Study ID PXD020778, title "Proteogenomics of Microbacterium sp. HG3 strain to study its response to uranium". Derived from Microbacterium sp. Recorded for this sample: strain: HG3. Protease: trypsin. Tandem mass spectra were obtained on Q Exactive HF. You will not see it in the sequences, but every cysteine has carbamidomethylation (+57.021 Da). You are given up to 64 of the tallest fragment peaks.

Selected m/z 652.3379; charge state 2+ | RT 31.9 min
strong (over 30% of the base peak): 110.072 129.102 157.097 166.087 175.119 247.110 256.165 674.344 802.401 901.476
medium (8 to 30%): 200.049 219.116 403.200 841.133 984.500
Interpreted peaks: 175.119 [y_1], 674.344 [y_6], 802.401 [y_7], 901.476 [y_8], 157.097 [b_2], 256.165 [b_3], 403.200 [b_4], 129.102 [a_2], 219.116 [int. VM(ox)-CO], 247.110 [int. VM(ox)]
Suggested sequence: GVVM(ox)VQAEVAER
Confidence in the match: 99%
Alternatives: nothing close
Elemental formula: C54H94N16O19S | Calculated mass: 1302.6602 Da | Mass error: +0.8 ppm | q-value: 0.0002 | Measured neutral mass: 1302.661 Da | Order not shown by the fragments: G1-V2, A7-E11